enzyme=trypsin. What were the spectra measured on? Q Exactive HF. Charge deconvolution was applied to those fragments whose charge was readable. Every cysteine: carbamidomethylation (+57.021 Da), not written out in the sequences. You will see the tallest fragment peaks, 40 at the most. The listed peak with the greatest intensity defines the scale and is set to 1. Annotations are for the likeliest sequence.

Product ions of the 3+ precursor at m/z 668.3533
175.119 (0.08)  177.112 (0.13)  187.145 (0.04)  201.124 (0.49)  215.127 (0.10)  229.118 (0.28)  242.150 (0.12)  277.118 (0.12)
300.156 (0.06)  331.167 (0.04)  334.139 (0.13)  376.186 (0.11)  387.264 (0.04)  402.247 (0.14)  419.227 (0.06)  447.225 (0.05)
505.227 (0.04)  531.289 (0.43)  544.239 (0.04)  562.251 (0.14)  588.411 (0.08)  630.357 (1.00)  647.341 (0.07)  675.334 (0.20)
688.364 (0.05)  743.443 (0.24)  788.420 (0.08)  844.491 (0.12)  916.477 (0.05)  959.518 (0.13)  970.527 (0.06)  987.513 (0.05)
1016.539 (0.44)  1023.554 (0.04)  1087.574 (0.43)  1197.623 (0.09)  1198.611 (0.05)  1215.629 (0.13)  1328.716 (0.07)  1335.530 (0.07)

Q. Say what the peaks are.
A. y1 +R 175.119, y3 +NL 402.247, y4 +E 531.289, y5 +V 630.357, y6 +I 743.443, y7 +T 844.491, y8 +S[+27.9949] 959.518, y9 +G 1016.539, y10 +A 1087.574, y11 +Q 1215.629, y12 +L 1328.716, b2 +DL 229.118, b3 +F 376.186, b4 +E 505.227, b5 +G 562.251, b6 +I 675.334, b7 +L 788.420, b8 +Q 916.477, b9 +A 987.513, y11-H2O 1197.623, y11-NH3 1198.611, b5-H2O 544.239, a2 201.124, a6 647.341, int. LQ 242.150, int. FE 277.118, int. EGI 300.156, int. FEG 334.139, int. LFEG 447.225

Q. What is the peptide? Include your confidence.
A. DLFEGILQAGS[+27.9949]TIVENLR
ID confidence: probable
Other candidates: -